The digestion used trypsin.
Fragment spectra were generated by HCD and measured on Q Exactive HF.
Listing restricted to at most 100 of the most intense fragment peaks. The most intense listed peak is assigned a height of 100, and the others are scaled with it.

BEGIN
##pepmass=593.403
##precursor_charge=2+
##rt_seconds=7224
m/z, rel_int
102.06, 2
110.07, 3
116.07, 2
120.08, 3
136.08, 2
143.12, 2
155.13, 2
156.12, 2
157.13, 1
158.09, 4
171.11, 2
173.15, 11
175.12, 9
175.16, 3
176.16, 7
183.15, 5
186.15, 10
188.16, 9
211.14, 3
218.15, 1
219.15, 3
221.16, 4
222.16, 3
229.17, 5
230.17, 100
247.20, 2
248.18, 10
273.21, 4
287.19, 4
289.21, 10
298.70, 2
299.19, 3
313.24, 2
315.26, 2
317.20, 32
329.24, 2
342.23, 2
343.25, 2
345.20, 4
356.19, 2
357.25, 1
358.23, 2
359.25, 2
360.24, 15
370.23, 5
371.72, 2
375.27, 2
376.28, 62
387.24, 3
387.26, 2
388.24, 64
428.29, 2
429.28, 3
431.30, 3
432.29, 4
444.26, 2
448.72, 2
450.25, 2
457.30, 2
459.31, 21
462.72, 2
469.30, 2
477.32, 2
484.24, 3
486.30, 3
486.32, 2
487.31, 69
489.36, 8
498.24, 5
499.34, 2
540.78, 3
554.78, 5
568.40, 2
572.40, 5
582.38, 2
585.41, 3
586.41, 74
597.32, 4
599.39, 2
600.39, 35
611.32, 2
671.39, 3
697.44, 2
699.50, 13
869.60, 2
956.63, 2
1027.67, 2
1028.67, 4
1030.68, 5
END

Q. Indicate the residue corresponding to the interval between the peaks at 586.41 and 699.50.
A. For a gap of 113.09, the match is leucine or isoleucine (L/I), with residue mass 113.08.

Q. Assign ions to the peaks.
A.
  143.12 int. AV-CO
  171.11 int. AV
  183.15 int. LP-CO
  211.14 int. LP
  230.17 whole tag
  289.21 a1
  317.20 b1
  359.25 y1-NH3
  360.24 a2
  370.23 b2-H2O
  376.28 y1
  388.24 b2
  459.31 a3
  469.30 b3-H2O
  487.31 b3
  489.36 y2
  568.40 y3-H2O
  572.40 a4
  582.38 b4-H2O
  586.41 y3
  600.39 b4
  697.44 b5
  699.50 y4
  869.60 y6

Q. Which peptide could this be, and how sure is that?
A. {"[+229.1629]-SAVLPLK[+229.1629]": "99%"}

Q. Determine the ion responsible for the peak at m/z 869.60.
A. The m/z 869.60 peak is y6, meaning the last 6 residues (AVLPLK), charge 1+.

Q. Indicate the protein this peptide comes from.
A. Bifunctional phosphoribosylaminoimidazolecarboxamide formyltransferase (EMIHUDRAFT_424199, R1ELN4), residues 196 to 202.

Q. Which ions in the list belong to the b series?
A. b1, b2, b3, b4 and b5.